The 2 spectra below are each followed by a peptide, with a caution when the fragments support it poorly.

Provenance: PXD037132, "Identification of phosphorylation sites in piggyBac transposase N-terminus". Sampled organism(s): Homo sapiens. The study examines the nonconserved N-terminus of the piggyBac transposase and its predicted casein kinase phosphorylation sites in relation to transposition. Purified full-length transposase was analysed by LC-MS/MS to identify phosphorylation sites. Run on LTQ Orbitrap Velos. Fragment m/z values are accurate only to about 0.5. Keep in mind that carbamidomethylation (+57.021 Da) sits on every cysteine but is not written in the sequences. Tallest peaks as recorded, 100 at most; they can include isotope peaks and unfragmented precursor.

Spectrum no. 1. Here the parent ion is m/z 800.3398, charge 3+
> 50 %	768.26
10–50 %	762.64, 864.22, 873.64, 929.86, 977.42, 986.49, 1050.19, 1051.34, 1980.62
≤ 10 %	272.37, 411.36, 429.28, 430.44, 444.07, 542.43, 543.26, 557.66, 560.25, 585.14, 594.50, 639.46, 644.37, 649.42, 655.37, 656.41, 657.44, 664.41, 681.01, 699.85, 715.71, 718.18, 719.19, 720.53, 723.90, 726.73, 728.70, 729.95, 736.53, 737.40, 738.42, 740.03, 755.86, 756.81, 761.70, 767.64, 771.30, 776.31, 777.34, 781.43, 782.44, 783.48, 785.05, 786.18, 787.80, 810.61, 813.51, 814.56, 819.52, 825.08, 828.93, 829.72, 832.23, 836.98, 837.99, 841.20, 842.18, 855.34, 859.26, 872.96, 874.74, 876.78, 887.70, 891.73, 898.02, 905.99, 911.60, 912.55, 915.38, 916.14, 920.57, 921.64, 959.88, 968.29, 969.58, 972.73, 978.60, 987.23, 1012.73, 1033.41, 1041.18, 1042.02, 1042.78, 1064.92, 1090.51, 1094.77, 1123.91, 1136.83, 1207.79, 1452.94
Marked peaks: 411.36 = y3-H2O, 429.28 = y3, 542.43 = y4, 655.37 = y5, 681.01 = b15++, 776.31 = y14-H3PO4++, 785.05 = b17-H2O++, 813.51 = y7, 814.56 = y7 13C, 819.52 = y15-H3PO4++, 825.08 = y14++, 864.22 = b19-H2O++, 872.96 = b19++, 920.57 = b20-H2O++, 929.86 = b20++, 977.42 = b21-H2O++, 1041.18 = b22-H2O++, 1050.19 = b22++, 1207.79 = y11-H3PO4
Ranking: {"GGGGSGM[+15.9949]GSSLDDEHILSALLQS[+79.9663]D": "99%"}
Mods: oxidation on M7 and phosphorylation on S23; Monoisotopic mass: 2397.9996 Da; Bond coverage: 7 of 23

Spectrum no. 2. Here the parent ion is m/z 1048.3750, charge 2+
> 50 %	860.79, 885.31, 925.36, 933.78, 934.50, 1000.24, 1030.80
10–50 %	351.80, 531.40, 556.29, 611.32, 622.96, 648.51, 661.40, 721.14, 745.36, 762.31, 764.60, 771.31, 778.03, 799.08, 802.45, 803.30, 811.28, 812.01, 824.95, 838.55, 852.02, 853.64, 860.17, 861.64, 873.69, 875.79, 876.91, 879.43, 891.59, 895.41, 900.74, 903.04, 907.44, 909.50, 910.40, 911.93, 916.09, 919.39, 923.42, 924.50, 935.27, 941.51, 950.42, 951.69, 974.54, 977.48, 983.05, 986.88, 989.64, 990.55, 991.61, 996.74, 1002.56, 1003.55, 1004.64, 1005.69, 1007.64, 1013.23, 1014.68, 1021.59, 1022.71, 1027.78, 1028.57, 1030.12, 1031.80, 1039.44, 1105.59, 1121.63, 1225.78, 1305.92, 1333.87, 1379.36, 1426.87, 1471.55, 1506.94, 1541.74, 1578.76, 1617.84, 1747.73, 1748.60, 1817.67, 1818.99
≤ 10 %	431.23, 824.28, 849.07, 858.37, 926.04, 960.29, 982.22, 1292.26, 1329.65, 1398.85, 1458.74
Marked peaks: 745.36 = b6-H2O, 824.28 = y7, 824.95 = b14-H3PO4++, 860.17 = b7-H2O, 860.79 = b15-H3PO4++, 879.43 = b8-H3PO4, 933.78 = b16-H3PO4++, 977.48 = b8, 983.05 = b16++, 1021.59 = y9-H3PO4, 1022.71 = y9-H3PO4 13C, 1039.44 = p-H2O++, 1105.59 = b9, 1817.67 = b15
Ranking: {"DHVS[+79.9663]EDDVQS[+79.9663]DTEEAFI": "70%", "DHVS[+79.9663]EDDVQSDT[+79.9663]EEAFI": "25%"}
The peaks do not settle the modification site.